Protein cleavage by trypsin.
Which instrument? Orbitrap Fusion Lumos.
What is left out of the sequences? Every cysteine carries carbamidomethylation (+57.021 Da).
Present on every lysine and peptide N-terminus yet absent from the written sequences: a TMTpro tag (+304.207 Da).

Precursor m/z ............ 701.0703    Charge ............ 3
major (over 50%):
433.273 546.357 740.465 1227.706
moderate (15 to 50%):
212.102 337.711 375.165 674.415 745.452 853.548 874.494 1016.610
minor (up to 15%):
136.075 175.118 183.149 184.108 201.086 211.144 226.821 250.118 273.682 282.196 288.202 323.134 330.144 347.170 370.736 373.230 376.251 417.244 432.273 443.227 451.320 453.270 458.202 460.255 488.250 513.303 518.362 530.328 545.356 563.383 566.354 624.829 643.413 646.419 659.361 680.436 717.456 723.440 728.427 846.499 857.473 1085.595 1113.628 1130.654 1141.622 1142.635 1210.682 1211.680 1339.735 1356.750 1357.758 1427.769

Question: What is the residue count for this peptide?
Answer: It has 16 residues.

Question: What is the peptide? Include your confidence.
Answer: AGLQAEPNYLPLLELR
Probability correct: 99%

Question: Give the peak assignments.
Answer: 175.118 [y1 +R], 288.202 [y2 +L], 417.244 [y3 +E], 530.328 [y4 +L], 643.413 [y5 +L], 740.465 [y6 +P], 370.736 [y6++], 853.548 [y7 +L], 1016.610 [y8 +Y], 1130.654 [y9 +N], 1227.706 [y10 +P], 1356.750 [y11 +E], 376.251 [b1 +A], 433.273 [b2 +G], 546.357 [b3 +L], 674.415 [b4 +Q], 745.452 [b5 +A], 874.494 [b6 +E], 1085.595 [b8 +PN], 513.303 [y4-NH3], 723.440 [y6-NH3], 1113.628 [y9-NH3], 1210.682 [y10-NH3], 728.427 [b5-NH3], 857.473 [b6-NH3], 518.362 [a3], 646.419 [a4], 717.456 [a5], 846.499 [a6], 183.149 [LP-CO internal], 184.108 [PN-CO internal], 201.086 [AE internal], 211.144 [LP internal], 212.102 [PN internal], 375.165 [PNY internal], 453.270 [PLLE internal], 488.250 [PNYL internal], 566.354 [PLLEL internal], 136.075 [Imm-Y], 1211.680 [y10-NH3 isotope], 1357.758 [y11 isotope]

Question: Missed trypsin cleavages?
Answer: There are none.

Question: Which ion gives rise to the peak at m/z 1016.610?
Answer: That peak, m/z 1016.610, is y8: the last 8 residues (YLPLLELR), charge 1+.

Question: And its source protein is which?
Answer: Uncharacterized protein (Bd3119, Q6MIN4), residues 569 to 584.

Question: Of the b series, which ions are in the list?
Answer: b1, b2, b3, b4, b5, b6 and b8.